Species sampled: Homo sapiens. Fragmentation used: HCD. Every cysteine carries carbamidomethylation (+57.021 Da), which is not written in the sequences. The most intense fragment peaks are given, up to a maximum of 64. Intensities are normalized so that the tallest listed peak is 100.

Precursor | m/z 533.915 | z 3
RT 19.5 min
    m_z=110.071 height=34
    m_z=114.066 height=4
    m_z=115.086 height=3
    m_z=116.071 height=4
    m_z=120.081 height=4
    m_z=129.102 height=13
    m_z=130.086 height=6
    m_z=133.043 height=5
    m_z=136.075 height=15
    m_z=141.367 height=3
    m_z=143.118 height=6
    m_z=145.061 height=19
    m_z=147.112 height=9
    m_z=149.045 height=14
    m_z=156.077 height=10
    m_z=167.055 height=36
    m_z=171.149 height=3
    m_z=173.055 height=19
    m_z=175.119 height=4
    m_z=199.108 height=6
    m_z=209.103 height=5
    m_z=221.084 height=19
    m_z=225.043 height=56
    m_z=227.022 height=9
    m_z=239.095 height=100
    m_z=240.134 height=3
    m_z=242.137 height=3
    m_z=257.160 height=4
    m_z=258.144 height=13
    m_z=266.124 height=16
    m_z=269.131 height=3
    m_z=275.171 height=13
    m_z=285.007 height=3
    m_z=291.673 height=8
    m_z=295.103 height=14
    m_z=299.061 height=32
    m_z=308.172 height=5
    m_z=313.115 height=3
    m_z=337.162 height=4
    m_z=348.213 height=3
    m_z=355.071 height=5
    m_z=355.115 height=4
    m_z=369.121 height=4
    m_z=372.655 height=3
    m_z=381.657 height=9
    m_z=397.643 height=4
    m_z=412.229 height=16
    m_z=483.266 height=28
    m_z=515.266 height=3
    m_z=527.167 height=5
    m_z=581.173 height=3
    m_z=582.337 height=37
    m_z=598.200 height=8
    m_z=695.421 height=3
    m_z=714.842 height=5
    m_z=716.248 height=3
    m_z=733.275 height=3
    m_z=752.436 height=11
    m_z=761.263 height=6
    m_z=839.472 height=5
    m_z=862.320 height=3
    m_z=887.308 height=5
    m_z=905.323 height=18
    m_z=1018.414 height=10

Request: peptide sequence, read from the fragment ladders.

At charge 3+, a precursor m/z of 533.915 gives a neutral mass of 1598.723 Da.

From a start of water plus a proton (19.018), the y ions read from the C-terminal end:
y1 147.112: +128.094 = K
y2 275.171: +128.059 = Q
y3 412.229: +137.058 = H
y4 483.266: +71.037 = A
y5 582.337: +99.071 = V
y6 695.421: +113.084 = L/I
y7 752.436: +57.015 = G
y8 839.472: +87.036 = S
MH+ exceeds the last y ion by 760.26, corresponding to an unresolved gap

b ions in order from the N-terminus, measured from a proton (1.007):
b? 173.055: +172.048 = maybe D + G; order not shown
b? 527.167: +354.112 = an unresolved gap
b? 598.200: +71.033 = A
b? 761.263: +163.063 = Y
b? 905.323: +144.060 = maybe G + S; order not shown
b? 1018.414: +113.091 = L/I

Reading, N- to C-terminus: [172.048][354.112]AYSGLVAHQK (unresolved stretches are given as masses). I and L are not distinguished.

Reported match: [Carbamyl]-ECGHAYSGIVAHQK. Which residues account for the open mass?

172.048 Da is [Carbamyl]-E, whose residues add up to 172.048.
354.112 Da is C[Carbamidomethyl]GH, whose residues add up to 354.111.
Whole peptide: calculated 1598.726 Da, measured 1598.723.

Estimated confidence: 0.99
Explained peaks:
147.112: y1 +K
275.171: y2 +Q
412.229: y3 +H
483.266: y4 +A
242.137: y4++
582.337: y5 +V
291.673: y5++
695.421: y6 +I
348.213: y6++
752.436: y7 +G
839.472: y8 +S
173.055: b1 +[Carbamyl]-E
527.167: b4 +CGH
598.200: b5 +A
761.263: b6 +Y
905.323: b8 +SG
1018.414: b9 +I
129.102: y1-H2O
130.086: y1-NH3
257.160: y2-H2O
258.144: y2-NH3
887.308: b8-H2O
145.061: a1
733.275: a6
209.103: internal HA
266.124: internal HQ
308.172: internal VAH
337.162: internal AHQ
355.115: internal CGH
110.071: imm. H
133.043: imm. C(cam)
136.075: imm. Y